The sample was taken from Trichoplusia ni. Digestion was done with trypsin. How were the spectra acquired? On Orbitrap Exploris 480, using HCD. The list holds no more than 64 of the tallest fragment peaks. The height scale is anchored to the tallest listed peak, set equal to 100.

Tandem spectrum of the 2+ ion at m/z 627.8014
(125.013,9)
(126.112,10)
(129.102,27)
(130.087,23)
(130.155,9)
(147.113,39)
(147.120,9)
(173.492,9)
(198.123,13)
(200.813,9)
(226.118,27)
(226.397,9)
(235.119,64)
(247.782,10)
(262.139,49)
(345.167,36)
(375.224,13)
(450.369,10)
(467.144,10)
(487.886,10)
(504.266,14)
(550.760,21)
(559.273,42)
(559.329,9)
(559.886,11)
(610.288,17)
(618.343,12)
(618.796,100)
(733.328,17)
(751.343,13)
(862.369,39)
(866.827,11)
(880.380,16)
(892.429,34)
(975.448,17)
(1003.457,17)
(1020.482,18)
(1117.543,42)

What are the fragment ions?
mz,ion
147.113,y1 +K
262.139,y2 +D
375.224,y3 +I
504.266,y4 +E
892.429,y8
1020.482,y9 +Q
1117.543,y10 +P
559.273,y10++
235.119,b2 +HP
751.343,b7
880.380,b8 +E
129.102,y1-H2O
130.087,y1-NH3
1003.457,y9-NH3
550.760,y10-NH3++
345.167,b3-H2O
733.328,b7-H2O
862.369,b8-H2O
975.448,b9-H2O
618.796,precursor-H2O++
198.123,internal PQ-CO
226.118,internal PQ

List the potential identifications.
* HPQSSVDEIDK, 99%